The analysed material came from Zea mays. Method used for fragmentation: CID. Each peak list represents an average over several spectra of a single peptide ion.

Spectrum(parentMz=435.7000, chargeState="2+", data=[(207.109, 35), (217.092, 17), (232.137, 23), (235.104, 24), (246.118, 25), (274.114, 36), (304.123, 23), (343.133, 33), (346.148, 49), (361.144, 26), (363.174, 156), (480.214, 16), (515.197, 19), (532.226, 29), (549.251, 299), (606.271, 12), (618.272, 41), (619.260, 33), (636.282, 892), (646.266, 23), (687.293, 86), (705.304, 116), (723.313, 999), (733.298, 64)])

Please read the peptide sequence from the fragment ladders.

The 2+ precursor at m/z 435.7000 corresponds to a neutral mass of 869.385 Da.

y series, C-terminal end first, starting from the mass of water plus a proton (19.018):
y2 232.137: +213.119 = a gap that may be G + R, or N + V (this step gives no order)
y3 363.174: +131.037 = M
y4 549.251: +186.077 = W
y5 636.282: +87.031 = S
y6 723.313: +87.031 = S
Gap from the last y ion to MH+: 147.08 = F

The steps fix FSSWM(213.119 Da), where a mass stands for residues that they leave open.

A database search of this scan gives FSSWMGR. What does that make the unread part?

GR weighs 213.123, for the gap of 213.119.
Peptide mass: 869.385 Da (calculated).

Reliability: 99%
Fragment annotation:
  207.109 a2
  217.092 b2-H2O
  232.137 y2
  235.104 b2
  246.118 int SW-CO
  274.114 int SW
  304.123 b3-H2O
  343.133 int SSW-H2O
  346.148 y3-NH3
  361.144 int SSW
  363.174 y3
  532.226 y4-NH3
  549.251 y4
  618.272 y5-H2O
  619.260 y5-NH3
  636.282 y5
  705.304 y6-H2O
  723.313 y6